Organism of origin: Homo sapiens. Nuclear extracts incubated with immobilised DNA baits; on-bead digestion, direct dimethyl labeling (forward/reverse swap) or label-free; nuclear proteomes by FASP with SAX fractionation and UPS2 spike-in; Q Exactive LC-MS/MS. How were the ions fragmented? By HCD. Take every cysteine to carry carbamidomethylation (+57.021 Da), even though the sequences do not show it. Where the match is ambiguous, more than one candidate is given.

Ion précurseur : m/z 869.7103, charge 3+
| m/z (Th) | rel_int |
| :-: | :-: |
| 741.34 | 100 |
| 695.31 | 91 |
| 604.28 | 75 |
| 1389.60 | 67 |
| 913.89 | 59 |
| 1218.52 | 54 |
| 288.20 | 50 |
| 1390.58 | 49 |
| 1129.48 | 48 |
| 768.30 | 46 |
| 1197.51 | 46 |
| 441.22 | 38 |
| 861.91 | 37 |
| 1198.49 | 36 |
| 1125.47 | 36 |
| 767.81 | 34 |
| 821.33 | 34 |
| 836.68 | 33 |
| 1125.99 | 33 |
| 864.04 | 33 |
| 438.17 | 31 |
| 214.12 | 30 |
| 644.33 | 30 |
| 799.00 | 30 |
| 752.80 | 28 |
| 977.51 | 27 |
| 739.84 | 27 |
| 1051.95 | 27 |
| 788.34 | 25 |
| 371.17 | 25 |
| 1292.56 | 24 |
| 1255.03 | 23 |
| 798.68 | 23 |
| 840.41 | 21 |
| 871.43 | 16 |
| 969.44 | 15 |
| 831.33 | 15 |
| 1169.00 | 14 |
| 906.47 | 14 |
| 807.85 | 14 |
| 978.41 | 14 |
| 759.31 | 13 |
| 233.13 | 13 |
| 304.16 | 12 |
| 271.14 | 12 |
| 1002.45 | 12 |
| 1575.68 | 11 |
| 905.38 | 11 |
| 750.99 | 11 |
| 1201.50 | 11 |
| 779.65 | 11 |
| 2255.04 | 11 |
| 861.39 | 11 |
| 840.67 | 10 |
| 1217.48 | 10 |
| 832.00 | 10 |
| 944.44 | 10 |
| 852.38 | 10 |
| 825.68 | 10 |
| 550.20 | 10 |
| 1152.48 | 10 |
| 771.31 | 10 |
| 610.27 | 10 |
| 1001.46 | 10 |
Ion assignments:
304.16	y2
441.22	y3
604.28	y4
741.34	y5
371.17	y5^2+
840.41	y6
969.44	y7
1129.48	y8
1292.56	y9
1389.60	y10
695.31	y10^2+
913.89	y14^2+
978.41	y15^2+
1051.95	y16^2+
1125.47	y17^2+
1169.00	y18^2+
1197.51	y19^2+
798.68	y19^3+
836.68	y20^3+
214.12	b2
271.14	b3
1218.52	b11
1152.48	b19^2+
905.38	y14-17^2+
1201.50	b11-17
864.04	prec-17^3+
438.17	int. HDGQ
550.20	int. PYCE
Proposed sequence: VNGSFFEHDGQPYCEVHYHER (high, 99%)
Matched intensity: 56%
Bond coverage: 16 of 20
Protein match: Paxillin (PXN, P49023)
Taxon: Homo sapiens
Precursor neutral mass: 2606.109 Da
Order not fixed by the main ion series: H8-Q11, E20-R21